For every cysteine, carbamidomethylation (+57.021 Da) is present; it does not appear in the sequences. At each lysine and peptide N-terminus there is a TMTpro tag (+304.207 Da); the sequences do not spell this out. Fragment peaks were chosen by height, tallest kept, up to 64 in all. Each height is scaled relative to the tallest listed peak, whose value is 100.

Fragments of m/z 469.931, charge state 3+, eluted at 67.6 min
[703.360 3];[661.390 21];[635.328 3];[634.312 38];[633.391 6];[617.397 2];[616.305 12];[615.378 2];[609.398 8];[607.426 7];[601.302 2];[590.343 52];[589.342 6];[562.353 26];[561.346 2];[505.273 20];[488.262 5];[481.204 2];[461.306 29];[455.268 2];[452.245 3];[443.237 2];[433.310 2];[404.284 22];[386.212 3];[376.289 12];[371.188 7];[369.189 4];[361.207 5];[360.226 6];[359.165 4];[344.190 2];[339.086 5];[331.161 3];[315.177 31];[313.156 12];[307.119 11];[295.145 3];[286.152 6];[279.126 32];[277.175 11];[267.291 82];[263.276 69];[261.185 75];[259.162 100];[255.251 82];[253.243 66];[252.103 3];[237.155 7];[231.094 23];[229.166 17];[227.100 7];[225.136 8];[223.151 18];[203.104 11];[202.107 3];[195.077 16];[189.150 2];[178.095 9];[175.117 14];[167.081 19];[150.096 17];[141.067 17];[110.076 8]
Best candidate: VGEAIETTQR (0.99)
Calculated mass: 1406.7690 Da | Explained intensity: 24% | Cleavages seen: 7 of 9 | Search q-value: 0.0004 | Residues whose order the peaks leave open: T7-Q9
Peak labels:
175.12	y1
286.15	y2-NH3
331.16	int(TTQ)
376.29	a1
386.21	y3-H2O
404.28	b1
433.31	a2
461.31	b2
505.27	y4
562.35	a3
590.34	b3
616.31	y5-H2O
633.39	a4
634.31	y5
661.39	b4

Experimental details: The sample analysed here came from Cricetulus griseus. Sample details: run type: fraction series; strain: CHO-K1 GS; material: cells; extract: tryptic peptides, high pH reversed-phase fraction; fraction: fraction 1. Enzymatic digestion was performed using trypsin. Acquisition instrument: timsTOF Pro.